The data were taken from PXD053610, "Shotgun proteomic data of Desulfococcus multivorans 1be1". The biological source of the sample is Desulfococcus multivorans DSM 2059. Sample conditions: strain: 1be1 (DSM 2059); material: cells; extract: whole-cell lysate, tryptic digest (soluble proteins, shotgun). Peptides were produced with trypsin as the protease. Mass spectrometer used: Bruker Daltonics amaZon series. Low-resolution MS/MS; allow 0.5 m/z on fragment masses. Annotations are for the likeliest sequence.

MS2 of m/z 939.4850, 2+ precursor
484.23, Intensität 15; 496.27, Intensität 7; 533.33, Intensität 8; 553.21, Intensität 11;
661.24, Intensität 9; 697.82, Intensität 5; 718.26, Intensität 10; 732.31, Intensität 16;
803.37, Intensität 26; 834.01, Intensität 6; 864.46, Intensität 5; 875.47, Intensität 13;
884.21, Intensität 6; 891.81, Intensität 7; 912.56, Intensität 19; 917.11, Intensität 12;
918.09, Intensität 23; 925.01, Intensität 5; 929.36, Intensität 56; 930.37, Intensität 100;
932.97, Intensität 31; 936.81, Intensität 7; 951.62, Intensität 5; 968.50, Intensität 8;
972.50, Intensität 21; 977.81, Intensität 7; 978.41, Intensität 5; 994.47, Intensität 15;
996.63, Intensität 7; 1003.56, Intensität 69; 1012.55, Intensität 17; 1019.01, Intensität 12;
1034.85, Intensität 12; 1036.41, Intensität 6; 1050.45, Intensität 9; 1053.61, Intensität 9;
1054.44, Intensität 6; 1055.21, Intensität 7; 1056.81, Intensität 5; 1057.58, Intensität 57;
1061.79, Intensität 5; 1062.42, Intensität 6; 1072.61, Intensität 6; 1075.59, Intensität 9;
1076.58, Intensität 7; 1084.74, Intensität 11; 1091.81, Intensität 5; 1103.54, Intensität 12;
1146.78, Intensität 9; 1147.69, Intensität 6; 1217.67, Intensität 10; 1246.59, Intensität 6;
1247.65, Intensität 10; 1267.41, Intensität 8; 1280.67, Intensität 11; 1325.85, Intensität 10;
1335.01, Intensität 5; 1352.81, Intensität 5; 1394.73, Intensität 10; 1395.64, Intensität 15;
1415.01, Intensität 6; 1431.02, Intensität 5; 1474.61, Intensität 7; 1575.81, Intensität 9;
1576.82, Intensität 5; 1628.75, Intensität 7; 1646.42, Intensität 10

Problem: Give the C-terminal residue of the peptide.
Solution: The residue is arginine (R).

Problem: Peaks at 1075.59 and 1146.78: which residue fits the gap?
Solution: Delta = 71.19; match: alanine (A) (residue mass 71.04).

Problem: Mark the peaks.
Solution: 533.33: y5+ | 661.24: y6+ | 732.31: y7+ | 803.37: y8+ | 875.47: b8+ | 884.21: y17++ | 930.37: prec-H2O++ | 1003.56: y10+ | 1057.58: b10-H2O+ | 1075.59: b10+ | 1076.58: b10+ M+1 | 1146.78: b11+ | 1147.69: b11+ M+1 | 1217.67: b12+ | 1474.61: b14+ | 1575.81: b15+ | 1576.82: b15+ M+1 | 1628.75: b16-H2O+

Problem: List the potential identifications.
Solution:
* (-17.03)-QTTLYDAVSLAAQETAGR: 0.99